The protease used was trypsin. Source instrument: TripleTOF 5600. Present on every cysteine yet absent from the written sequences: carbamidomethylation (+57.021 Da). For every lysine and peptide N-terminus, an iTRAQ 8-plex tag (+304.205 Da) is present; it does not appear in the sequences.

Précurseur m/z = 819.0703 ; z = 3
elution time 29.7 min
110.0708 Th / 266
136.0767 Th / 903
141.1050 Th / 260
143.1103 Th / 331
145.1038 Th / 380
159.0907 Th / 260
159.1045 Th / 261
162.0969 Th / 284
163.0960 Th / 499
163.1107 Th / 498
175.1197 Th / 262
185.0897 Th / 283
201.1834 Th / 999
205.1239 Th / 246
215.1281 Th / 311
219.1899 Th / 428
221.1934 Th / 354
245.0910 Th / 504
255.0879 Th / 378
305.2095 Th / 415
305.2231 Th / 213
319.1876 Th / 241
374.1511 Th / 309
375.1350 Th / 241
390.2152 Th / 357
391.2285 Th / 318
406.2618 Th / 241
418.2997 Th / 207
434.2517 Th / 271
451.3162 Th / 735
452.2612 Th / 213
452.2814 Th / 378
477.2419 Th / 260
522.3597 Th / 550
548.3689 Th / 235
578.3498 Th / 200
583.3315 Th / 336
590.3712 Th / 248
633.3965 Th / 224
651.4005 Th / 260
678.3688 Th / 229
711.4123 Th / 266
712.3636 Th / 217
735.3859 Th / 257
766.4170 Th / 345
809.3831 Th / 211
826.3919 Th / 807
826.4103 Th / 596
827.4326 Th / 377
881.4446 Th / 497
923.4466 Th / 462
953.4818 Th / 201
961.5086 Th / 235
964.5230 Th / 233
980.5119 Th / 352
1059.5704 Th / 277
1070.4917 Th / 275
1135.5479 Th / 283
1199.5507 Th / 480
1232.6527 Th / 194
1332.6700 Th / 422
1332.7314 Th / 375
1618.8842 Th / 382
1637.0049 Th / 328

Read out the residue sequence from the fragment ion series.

The neutral mass calculated from the precursor m/z 819.0703 and charge 3+ is 2454.189 Da.

y ladder (C-terminus first), start = water + proton (19.018):
y1 451.3162: +432.2984 = K(+304.21)
y2 522.3597: +71.0435 = A
y3 651.4005: +129.0408 = E
y4 766.4170: +115.0165 = D
y5 881.4446: +115.0276 = D
y6 980.5119: +99.0673 = V
The whole peptide (MH+) lies 1474.68 above the last y ion, matching a gap (residues unknown)

Beginning at a proton (1.007), read the b ions from the N-terminus:
b1 452.2814: +451.2741 = F with the terminal +304.21
b2 583.3315: +131.0501 = M
b4 826.4103: +243.0788 = a gap that may be D + Q, or E + N (this step gives no order)
b5 923.4466: +97.0363 = P
b6 1070.4917: +147.0451 = M(+15.99)
b7 1199.5507: +129.0590 = E

Given the precursor mass, the b ion at 1199.5507 and the y ion at 980.5119 break bonds that are 276.14 apart: a gap that may be L/I + Y (this step gives no order)

Together the steps give FM[243.0788 Da]PM[Oxidation]E[276.14 Da]VDDEAK, with each open stretch written as its mass.

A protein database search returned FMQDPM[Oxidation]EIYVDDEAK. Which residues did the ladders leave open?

Gap 243.0788 -> QD (243.086)
Gap 276.14 -> IY (276.147)
Whole peptide: calculated 2454.191 Da, measured 2454.189.

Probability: 99%
Marked peaks: 136.08 -> Y immonium, 451.32 -> y_1, 826.41 -> b_4, 522.36 -> y_2, 881.44 -> y_5, 1199.55 -> b_7, 923.45 -> b_5, 305.21 -> tag ion, 452.28 -> b_1, 980.51 -> y_6, 766.42 -> y_4, 583.33 -> b_2, 1070.49 -> b_6, 651.40 -> y_3, 375.14 -> internal MQD, 633.40 -> y_3-H2O, 809.38 -> b_4-NH3